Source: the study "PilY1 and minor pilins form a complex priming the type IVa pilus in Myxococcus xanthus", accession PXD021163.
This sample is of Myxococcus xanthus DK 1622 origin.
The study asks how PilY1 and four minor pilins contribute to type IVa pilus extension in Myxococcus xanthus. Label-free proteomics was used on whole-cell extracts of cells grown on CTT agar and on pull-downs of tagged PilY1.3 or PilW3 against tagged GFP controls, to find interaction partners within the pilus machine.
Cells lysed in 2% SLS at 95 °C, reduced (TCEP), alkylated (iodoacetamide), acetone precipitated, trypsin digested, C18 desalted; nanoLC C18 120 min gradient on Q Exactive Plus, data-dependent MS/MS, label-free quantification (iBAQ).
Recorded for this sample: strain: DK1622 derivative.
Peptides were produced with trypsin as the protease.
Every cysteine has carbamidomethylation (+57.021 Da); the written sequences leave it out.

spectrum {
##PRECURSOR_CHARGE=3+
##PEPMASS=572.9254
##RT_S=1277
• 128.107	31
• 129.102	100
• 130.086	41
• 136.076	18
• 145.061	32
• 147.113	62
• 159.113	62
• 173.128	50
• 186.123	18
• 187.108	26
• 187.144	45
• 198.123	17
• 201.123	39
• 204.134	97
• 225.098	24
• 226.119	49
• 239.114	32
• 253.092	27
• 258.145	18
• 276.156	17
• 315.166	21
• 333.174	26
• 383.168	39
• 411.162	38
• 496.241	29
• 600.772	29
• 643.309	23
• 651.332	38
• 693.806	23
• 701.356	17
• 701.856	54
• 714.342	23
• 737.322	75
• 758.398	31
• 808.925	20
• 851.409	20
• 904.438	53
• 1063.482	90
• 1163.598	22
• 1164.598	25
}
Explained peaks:
y1-H2O: 129.102
y1-NH3: 130.086
imm. Y: 136.076
b2: 145.061
y1: 147.113
y2-H2O: 186.123
y2-NH3: 187.108
y2: 204.134
int(DH-CO): 225.098
b3-H2O: 226.119
int(DH): 253.092
int(VSA): 258.145
y3-H2O: 315.166
y3: 333.174
int(SADH): 411.162
y4: 496.241
y10 2+: 600.772
y5: 643.309
y12 2+: 693.806
y6: 714.342
y13 2+: 737.322
y7: 851.409
y9: 1063.482
Putative IDs:
1. GSVSADHPDHAFYEGK	0.99
Modifications: none; Chemical formula: C75H105N21O26; Calculated monoisotopic mass: 1715.7540 Da; Precursor mass error: +0.2 ppm; Bonds covered: 12 of 15; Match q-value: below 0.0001; Taxon: Myxococcus xanthus; Observed mass: 1715.754 Da; Order not fixed by the main ion series: G1-S2, A5-D6, P8-D9